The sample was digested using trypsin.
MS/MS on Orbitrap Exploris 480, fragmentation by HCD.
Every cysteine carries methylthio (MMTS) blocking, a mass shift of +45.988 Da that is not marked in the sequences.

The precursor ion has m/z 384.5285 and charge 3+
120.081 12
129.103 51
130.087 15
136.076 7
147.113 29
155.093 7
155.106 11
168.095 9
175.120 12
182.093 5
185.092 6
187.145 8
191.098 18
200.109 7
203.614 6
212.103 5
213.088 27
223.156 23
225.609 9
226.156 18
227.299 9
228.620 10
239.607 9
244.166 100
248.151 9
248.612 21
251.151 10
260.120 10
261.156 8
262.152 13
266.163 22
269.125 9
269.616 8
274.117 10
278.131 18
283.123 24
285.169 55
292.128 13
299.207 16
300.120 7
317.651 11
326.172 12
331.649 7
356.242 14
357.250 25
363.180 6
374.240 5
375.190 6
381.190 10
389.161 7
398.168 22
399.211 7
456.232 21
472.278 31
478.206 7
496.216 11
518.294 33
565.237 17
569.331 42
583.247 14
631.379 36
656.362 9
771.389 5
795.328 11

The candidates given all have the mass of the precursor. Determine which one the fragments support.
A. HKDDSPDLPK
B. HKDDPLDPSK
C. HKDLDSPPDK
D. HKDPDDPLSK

A, i.e. HKDDSPDLPK.

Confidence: 0.99
Peak identities:
244.166	y2
285.169	y5^2+
129.103	y1-18
569.331	y5
472.278	y4
147.113	y1
213.088	int(PD)
357.250	y3
283.123	b5-18^2+
398.168	b7^2+
266.163	b2
248.612	b4^2+
226.156	y2-18
191.098	b3^2+
565.237	b5-18
130.087	y1-17
583.247	b5
292.128	b5^2+
326.172	int(PDL)
795.328	b7
496.216	b4
381.190	b3
239.607	b4-18^2+
248.151	b2-18
656.362	y6
331.649	b6-18^2+
389.161	b7-18^2+
478.206	b4-18
300.120	int(DSP)
363.180	b3-18
185.092	int(SP)
771.389	y7
182.093	b3-18^2+